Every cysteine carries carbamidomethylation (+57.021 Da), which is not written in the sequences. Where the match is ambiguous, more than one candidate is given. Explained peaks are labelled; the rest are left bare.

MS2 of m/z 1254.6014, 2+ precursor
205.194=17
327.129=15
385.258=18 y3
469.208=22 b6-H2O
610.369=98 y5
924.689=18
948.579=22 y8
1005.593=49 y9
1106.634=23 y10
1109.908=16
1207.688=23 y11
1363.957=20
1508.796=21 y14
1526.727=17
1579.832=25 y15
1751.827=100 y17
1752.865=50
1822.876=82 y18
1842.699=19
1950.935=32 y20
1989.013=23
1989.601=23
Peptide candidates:
- AASEAGAGAAGDAADDTTGPQLPQPLR - 90%
Mods: none; Formula: C103H166N32O41; Monoisotopic mass: 2507.1888 Da; Precursor error: -0.2 ppm; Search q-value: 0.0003

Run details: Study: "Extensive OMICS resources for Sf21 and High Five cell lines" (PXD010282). Organisms in this study: Spodoptera frugiperda and Trichoplusia ni. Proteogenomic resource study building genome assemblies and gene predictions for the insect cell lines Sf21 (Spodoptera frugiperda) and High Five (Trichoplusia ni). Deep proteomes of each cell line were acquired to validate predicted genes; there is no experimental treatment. The sample: strain: High Five; material: cells; extract: tryptic peptides, high pH reversed-phase prefractionated; method: MaxQuant Andromeda peak list, HCD FTMS. Peptides were produced with trypsin as the protease. Charge deconvolution was applied to those fragments whose charge was readable.